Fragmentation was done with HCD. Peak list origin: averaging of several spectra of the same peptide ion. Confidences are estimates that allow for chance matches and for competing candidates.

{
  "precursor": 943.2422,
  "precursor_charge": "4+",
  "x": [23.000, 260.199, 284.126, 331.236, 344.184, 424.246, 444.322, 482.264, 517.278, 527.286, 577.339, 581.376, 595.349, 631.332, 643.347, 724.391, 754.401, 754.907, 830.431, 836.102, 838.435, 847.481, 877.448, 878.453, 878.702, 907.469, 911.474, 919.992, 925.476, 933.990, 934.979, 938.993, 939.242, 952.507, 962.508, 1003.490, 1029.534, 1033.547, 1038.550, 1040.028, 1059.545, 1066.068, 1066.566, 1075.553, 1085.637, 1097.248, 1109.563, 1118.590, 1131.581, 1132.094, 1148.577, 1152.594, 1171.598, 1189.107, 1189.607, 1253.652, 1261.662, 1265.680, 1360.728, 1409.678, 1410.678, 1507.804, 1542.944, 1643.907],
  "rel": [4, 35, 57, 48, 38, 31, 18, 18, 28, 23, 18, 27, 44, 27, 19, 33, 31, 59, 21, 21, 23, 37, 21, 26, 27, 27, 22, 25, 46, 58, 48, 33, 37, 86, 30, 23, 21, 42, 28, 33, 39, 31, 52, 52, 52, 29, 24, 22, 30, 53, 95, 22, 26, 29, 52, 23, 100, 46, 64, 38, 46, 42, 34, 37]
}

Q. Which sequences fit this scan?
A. E(-18.01)LEKLENSLGGIKDMGGLPDALFVIDADHEHIAIK
Assignment confidence: confident

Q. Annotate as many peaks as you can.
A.
1261.66,y11
1148.58,y10
952.51,y17^2
1360.73,y12
754.91,b14^2
933.99,b18^2
284.13,int. PDA
1132.09,b22^2
1075.55,b21^2
1066.57,y20^2 isotope
1189.61,y22^2 isotope
331.24,y3
925.48,b8
1265.68,b12
595.35,b5
1507.80,y13
1033.55,y9
939.24,precursor-17^4 isotope
847.48,y7
260.20,y2
724.39,b6
1040.03,b20^2
938.99,precursor-17^4
424.25,y7^2
1066.07,y20^2
754.40,y13^2
1131.58,y21^2
962.51,y8
1189.11,y22^2
1038.55,b9
517.28,y9^2
907.47,b8-18
631.33,y11^2
581.38,y5
1109.56,b31^3
838.44,b7
1152.59,b11
911.47,y26^3
877.45,b17^2
643.35,int. PDALFV
577.34,b5-18
444.32,y4
482.26,b4

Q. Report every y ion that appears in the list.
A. y2, y3, y4, y5, y7, y8, y9, y10, y11, y12, y13, y17, y20, y21, y22 and y26.